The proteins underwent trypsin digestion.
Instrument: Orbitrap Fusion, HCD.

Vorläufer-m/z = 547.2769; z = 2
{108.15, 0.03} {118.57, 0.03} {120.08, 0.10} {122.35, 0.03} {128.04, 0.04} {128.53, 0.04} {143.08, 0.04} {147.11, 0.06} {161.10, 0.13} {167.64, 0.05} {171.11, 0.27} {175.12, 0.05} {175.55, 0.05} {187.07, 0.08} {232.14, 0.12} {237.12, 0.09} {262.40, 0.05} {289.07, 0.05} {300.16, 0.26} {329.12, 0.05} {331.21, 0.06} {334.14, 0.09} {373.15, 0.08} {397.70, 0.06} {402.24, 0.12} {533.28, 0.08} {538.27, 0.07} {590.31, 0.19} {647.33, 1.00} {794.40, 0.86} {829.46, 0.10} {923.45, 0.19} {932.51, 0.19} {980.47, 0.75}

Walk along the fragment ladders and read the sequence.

Precursor m/z 547.2769 at 2+ works out to 1092.539 Da neutral mass.

y series from the C-terminal end, starting value H2O + H+ (19.018):
y1 175.12: +156.10 = R
y2 232.14: +57.02 = G
y3 331.21: +99.07 = V
y4 402.24: +71.03 = A
y5 533.28: +131.04 = M
y6 590.31: +57.03 = G
y7 647.33: +57.02 = G
y8 794.40: +147.07 = F
y9 923.45: +129.05 = E
y10 980.47: +57.02 = G
Subtract the last y ion from the whole peptide (MH+): 113.08 = L/I

b series (read from the N-terminus; start 1.007, a proton):
b2 171.11: +170.10 = a gap that could be A + V, or G + L/I
b3 300.16: +129.05 = E

It matches IGEFGGMAVGR, which is 1092.539 Da by calculation. The steps do not tell L from I, so the letters chosen there are not shown by the ladders.

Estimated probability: 0.99
Assignments: 120.08 (imm. F), 171.11 (b2), 175.12 (y1), 187.07 (int. GE), 232.14 (y2), 300.16 (b3), 331.21 (y3), 334.14 (int. GEF), 397.70 (y8^2), 402.24 (y4), 533.28 (y5), 538.27 (precursor-H2O^2), 590.31 (y6), 647.33 (y7), 794.40 (y8), 923.45 (y9), 980.47 (y10)